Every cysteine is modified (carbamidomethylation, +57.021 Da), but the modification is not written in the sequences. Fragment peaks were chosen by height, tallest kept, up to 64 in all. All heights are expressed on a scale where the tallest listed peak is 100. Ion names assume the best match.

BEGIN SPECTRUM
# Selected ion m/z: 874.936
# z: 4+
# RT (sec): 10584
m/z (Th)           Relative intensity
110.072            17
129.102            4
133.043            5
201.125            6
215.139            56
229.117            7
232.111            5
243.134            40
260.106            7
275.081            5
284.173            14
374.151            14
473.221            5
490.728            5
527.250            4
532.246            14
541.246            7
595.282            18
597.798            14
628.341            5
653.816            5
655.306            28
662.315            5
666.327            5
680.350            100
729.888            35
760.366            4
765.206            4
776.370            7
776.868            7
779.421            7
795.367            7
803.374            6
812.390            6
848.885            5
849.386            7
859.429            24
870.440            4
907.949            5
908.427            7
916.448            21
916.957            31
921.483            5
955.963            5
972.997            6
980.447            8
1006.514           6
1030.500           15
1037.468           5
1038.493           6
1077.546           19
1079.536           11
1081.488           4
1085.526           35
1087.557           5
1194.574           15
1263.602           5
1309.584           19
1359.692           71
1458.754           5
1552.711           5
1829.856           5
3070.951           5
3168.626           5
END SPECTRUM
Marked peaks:
H immonium	110.07
y1-18	129.10
C(cam) immonium	133.04
int(VT)	201.13
a2	215.14
int(LD)	229.12
int(CV-28)	232.11
b2	243.13
int(CV)	260.11
int(NC)	275.08
y2	284.17
int(NCV)	374.15
int(NCVV)	473.22
int(PSSSHV)	595.28
b13^2	662.32
y12^2	680.35
y13^2	729.89
b15^2	776.37
b15^2+i	776.87
y14^2	779.42
y15^2	859.43
precursor-17^4	870.44
y16-17^2	907.95
y16^2	916.45
y16^2+i	916.96
y17^2	973.00
y8	1006.51
y18^2	1030.50
y9	1077.55
y12	1359.69
y13	1458.75
Proposed peptide: IEPSSSHVAEGQTLDLNCVVPGQAHAQVTWHK selected as M+1
ID confidence: probable
Theoretical neutral mass: 3494.7001 Da; Intensity explained: 67%; Backbone bonds with an ion: 12 of 31; From protein: Basement membrane-specific heparan sulfate proteoglycan core protein (HSPG2, P98160)

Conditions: Species sampled: Homo sapiens. Tryptic peptide digest (20 ug), online 2D-RP/RPLC with first-dimension fractions concatenated or not, 10 fractions alternating between two trap/analytical columns, 360 min gradients, Q Exactive LC-MS/MS. Sample conditions: fraction: 09. Proteins were digested with trypsin. Fragmentation was carried out by HCD.